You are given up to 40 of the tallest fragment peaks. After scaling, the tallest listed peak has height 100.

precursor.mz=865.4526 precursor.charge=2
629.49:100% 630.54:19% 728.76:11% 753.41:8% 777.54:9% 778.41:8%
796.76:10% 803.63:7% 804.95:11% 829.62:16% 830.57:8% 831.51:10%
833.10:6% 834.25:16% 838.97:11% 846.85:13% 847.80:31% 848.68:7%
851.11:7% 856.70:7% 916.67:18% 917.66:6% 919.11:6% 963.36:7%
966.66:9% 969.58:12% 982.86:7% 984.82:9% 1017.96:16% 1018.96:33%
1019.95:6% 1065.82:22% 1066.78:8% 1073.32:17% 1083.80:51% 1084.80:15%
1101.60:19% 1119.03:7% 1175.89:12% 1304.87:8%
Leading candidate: VAAALEGTTSTVPIEDR
Probability: 99%
Modified residues: none
Chemical formula: C73H124N20O28
Intensity explained: 49%
Bonds covered: 6 of 16
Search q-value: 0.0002
Source protein: SHSP domain-containing protein (SELMODRAFT_448993, D8TBV4)
Order not shown by the fragments: V1-L5, G7-T9, P13-R17
Interpreted peaks: 629.49 (y(5)) | 630.54 (y(5) isotope) | 728.76 (y(6)) | 829.62 (y(7)) | 830.57 (y(7) isotope) | 856.70 (parent-H2O 2+) | 916.67 (y(8)) | 917.66 (y(8) isotope) | 984.82 (b(11)-H2O) | 1083.80 (b(12)-H2O) | 1084.80 (b(12)-H2O isotope) | 1101.60 (b(12) or y(10)-NH3) | 1175.89 (y(11)) | 1304.87 (y(12))

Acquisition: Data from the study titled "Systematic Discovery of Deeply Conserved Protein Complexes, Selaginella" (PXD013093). Organism(s): Selaginella moellendorffii. Sample conditions: run type: fraction series; material: green tissue; extract: native protein extract, size exclusion chromatography; fraction: SEC fraction 03. For digestion, trypsin was used. The mass spectrometer used for acquisition was Orbitrap Fusion Lumos. Fragment m/z values are accurate only to about 0.5.